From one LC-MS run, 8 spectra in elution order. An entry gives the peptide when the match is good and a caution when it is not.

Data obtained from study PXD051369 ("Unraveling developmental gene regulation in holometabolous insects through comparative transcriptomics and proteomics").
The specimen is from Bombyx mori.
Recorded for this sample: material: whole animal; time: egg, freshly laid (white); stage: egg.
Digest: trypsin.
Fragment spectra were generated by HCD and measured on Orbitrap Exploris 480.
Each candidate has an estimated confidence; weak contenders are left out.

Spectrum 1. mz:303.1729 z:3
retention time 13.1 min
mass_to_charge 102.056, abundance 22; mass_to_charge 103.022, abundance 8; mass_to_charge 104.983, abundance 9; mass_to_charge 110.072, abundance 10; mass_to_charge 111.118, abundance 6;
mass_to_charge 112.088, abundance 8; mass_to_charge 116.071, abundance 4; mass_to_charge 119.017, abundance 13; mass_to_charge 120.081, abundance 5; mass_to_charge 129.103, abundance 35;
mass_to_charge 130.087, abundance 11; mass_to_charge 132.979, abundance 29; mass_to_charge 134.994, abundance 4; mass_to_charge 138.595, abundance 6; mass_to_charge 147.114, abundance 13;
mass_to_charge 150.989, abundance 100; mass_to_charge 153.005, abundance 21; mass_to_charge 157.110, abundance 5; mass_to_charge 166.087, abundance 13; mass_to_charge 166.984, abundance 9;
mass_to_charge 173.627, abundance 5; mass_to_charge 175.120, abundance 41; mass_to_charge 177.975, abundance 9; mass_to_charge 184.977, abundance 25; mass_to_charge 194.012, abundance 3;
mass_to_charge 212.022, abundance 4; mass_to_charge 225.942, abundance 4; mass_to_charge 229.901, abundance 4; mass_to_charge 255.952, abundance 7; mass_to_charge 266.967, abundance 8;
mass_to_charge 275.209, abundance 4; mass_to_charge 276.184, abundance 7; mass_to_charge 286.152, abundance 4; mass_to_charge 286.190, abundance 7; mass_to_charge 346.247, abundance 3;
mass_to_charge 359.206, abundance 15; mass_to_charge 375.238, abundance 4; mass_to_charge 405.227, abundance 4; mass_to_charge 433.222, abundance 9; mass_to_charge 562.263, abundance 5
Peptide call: RFEEAKK - 90%
Mods: none; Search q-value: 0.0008
Ions assigned: 102.056 imm. E | 112.088 imm. R-NH3 | 120.081 imm. F | 129.103 y1-H2O | 130.087 y1-NH3 | 147.114 y1 | 173.627 y3++ | 275.209 y2 | 276.184 a2 | 346.247 y3 | 405.227 a3 | 433.222 b3 | 562.263 b4

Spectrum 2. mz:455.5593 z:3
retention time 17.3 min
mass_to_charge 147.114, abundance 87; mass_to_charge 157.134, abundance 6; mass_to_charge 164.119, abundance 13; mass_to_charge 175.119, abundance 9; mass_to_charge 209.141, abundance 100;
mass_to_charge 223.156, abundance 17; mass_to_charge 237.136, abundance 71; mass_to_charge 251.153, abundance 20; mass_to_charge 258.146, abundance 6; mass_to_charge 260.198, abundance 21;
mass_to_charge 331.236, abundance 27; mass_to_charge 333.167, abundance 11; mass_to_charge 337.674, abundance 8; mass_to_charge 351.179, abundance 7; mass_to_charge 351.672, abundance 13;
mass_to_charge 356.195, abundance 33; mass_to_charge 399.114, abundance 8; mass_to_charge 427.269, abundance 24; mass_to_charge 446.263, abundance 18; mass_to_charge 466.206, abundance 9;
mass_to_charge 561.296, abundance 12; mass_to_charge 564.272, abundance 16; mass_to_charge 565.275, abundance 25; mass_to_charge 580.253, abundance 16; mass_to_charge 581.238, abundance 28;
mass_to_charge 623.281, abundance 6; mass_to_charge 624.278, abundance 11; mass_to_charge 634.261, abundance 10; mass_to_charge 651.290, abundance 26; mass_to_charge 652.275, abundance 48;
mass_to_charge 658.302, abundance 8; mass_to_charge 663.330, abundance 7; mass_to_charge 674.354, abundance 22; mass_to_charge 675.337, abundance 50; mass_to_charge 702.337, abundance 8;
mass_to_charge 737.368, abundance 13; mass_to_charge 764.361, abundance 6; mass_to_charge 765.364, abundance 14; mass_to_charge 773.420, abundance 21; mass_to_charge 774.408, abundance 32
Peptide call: HLQADHVSNSEK - 90%
Mods: none; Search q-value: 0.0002
Ions assigned: 147.114 y1 | 223.156 a2 | 251.153 b2 | 258.146 y2-H2O | 351.672 b6++ | 564.272 y5 | 565.275 b5 | 663.330 y6 | 702.337 b6
Looks chimeric with: HVNNDALK [z=2] - 237.136 b2 | 260.198 y2 | 331.236 y3 | 351.179 b3 | 446.263 y4 | 580.253 b5 | 651.290 b6 | 674.354 y6 | 773.420 y7

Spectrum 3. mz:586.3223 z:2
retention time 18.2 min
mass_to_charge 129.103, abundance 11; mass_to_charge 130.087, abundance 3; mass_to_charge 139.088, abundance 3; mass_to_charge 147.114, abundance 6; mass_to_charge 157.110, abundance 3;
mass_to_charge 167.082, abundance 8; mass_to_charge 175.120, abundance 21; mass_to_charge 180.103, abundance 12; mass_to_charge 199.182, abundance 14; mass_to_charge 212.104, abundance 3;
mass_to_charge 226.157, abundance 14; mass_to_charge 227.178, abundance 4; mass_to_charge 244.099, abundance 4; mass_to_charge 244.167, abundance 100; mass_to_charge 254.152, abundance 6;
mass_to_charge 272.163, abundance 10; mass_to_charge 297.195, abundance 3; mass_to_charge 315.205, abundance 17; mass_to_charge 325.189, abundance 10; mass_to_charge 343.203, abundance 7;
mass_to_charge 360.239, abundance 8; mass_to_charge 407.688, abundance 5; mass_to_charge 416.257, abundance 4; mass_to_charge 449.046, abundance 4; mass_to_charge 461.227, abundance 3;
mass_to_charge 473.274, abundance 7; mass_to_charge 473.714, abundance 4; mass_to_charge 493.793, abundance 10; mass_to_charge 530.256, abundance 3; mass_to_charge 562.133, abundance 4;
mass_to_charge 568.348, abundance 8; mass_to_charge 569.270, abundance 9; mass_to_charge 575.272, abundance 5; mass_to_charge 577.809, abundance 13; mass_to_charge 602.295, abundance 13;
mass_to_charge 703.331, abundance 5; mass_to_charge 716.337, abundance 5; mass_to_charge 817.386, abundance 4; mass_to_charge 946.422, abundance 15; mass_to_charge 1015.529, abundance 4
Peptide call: RAVSAAGGAGAGAR - 60%
Ions assigned: 157.110 y1-H2O | 175.120 y1 | 577.809 prec-NH3++ | 1015.529 y13

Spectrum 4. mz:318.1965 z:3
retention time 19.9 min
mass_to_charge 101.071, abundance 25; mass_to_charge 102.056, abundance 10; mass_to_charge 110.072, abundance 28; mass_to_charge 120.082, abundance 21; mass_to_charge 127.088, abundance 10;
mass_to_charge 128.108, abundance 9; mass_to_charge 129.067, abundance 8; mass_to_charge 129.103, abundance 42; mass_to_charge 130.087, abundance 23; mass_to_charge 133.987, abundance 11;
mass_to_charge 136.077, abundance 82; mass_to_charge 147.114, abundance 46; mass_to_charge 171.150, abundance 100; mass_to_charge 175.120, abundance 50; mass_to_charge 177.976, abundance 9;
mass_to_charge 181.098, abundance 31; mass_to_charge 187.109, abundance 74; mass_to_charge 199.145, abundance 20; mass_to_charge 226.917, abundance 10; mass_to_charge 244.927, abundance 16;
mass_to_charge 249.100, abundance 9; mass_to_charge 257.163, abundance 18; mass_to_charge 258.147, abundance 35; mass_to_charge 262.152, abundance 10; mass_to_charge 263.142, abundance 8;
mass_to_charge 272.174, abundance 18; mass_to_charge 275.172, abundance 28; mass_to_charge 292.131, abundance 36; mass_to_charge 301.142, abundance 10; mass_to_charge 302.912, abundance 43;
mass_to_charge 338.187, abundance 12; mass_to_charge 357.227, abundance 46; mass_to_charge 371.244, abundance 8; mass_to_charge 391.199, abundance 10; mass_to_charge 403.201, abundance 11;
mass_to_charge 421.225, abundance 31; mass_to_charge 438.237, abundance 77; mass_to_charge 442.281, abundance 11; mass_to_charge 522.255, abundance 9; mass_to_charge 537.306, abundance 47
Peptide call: RKEPAVPR - 90%
Mods: none; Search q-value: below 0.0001
Ions assigned: 102.056 imm. E | 175.120 y1 | 272.174 y2 | 371.244 y3 | 442.281 y4

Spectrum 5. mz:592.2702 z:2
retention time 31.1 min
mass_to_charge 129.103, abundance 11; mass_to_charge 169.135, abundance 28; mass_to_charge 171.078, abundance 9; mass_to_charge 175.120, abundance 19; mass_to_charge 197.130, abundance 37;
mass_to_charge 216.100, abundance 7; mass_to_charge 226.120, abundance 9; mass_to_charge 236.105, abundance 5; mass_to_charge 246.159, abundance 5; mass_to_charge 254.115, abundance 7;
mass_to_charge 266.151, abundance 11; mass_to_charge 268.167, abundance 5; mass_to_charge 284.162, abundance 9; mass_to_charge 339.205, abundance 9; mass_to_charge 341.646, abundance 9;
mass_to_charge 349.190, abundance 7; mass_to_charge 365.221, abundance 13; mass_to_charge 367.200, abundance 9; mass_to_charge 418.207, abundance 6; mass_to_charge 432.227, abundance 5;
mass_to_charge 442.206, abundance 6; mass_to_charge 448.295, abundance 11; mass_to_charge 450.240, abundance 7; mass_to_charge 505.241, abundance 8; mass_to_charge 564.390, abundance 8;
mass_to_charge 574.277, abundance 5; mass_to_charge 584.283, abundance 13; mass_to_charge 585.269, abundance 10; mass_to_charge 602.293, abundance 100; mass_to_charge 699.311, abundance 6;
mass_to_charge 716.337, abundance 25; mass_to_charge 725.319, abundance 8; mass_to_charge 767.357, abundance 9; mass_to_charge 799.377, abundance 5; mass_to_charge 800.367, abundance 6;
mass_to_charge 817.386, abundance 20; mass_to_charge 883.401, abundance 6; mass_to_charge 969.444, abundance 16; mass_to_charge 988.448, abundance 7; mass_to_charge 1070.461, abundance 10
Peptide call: ISEENSYDAR - 90%
Mods: none; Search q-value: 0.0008
Ions assigned: 175.120 y1 | 246.159 y2 | 725.319 y6

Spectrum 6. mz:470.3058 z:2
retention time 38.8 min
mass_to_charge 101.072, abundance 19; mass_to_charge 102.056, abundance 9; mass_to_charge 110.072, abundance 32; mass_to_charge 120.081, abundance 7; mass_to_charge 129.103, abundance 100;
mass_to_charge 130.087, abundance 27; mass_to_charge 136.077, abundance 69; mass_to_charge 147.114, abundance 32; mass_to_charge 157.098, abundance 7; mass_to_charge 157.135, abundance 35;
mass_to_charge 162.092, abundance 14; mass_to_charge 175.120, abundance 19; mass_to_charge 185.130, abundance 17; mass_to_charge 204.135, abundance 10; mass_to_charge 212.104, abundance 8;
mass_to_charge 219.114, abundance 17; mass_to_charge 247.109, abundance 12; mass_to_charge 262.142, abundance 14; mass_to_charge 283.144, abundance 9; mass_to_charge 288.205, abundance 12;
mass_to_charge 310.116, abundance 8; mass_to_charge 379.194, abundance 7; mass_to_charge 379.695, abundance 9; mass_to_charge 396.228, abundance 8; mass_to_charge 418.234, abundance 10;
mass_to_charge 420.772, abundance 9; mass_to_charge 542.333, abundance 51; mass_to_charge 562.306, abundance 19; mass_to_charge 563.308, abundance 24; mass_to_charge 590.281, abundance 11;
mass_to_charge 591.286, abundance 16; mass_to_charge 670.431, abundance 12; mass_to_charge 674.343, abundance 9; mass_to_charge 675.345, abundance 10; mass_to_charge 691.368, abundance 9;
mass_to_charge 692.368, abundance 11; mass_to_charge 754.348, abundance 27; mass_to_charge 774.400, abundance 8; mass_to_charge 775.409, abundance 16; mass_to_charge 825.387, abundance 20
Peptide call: VGLKPAGGIK - 99%
Mods: none; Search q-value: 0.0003
Ions assigned: 129.103 a2 | 130.087 y1-NH3 | 147.114 y1 | 157.098 b2 | 283.144 internal-PAGG | 396.228 internal-PAGGI | 420.772 y9++ | 542.333 y6 | 670.431 y7

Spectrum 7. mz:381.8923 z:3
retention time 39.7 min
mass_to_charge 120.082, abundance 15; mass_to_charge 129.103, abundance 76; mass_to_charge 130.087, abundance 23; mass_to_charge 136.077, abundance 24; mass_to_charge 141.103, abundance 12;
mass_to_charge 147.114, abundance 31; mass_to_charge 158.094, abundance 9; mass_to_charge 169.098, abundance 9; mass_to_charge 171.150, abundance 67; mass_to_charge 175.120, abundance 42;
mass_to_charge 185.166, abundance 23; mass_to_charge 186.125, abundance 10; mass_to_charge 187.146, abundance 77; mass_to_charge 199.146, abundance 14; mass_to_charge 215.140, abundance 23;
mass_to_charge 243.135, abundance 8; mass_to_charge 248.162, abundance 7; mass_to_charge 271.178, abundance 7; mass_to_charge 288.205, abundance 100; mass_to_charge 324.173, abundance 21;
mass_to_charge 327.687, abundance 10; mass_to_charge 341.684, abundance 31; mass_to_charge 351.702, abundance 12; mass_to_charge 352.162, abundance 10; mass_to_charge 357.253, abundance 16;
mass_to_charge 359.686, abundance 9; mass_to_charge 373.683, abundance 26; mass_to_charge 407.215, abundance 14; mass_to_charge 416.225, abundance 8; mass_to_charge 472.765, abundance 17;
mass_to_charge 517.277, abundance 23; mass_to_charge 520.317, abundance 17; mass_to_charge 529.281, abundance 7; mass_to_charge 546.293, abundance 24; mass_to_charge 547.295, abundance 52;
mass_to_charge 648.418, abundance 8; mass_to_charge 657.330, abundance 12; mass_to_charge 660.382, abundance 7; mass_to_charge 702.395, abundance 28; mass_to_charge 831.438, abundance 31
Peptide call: KALEEREIR - 90%
Mods: none; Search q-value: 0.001
Ions assigned: 158.094 y1-NH3 | 175.120 y1 | 271.178 y2-NH3 | 288.205 y2 | 351.702 y5++ | 407.215 y6-H2O++ | 416.225 y6++ | 472.765 y7++ | 702.395 y5 | 831.438 y6

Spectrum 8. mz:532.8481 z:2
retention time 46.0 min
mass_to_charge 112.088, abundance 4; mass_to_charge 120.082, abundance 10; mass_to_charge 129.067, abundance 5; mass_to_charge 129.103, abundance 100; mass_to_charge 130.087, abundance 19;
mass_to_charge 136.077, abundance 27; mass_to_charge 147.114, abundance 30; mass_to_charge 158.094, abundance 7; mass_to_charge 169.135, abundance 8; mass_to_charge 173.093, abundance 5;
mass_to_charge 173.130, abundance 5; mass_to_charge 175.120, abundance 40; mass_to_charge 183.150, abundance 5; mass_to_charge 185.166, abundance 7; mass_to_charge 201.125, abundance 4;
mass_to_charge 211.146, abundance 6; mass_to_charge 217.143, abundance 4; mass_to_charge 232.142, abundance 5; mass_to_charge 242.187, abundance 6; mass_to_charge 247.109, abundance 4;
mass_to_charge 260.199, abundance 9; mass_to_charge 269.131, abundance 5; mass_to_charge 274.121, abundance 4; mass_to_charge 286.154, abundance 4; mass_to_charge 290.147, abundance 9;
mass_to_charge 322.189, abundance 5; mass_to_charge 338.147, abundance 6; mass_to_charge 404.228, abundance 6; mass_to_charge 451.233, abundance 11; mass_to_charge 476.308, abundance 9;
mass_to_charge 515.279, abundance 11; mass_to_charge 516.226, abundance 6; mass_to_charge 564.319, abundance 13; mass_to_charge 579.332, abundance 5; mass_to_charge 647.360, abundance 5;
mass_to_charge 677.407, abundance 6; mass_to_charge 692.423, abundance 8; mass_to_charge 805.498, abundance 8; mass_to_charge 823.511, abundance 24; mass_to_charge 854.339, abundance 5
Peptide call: LKAEHLIIK - 99%
Mods: none; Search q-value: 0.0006
Ions assigned: 129.103 y1-H2O | 130.087 y1-NH3 | 147.114 y1 | 242.187 b2 | 260.199 y2 | 338.147 internal-AEH | 451.233 internal-AEHL | 476.308 y8++ | 579.332 b5 | 692.423 b6 | 805.498 b7 | 823.511 y7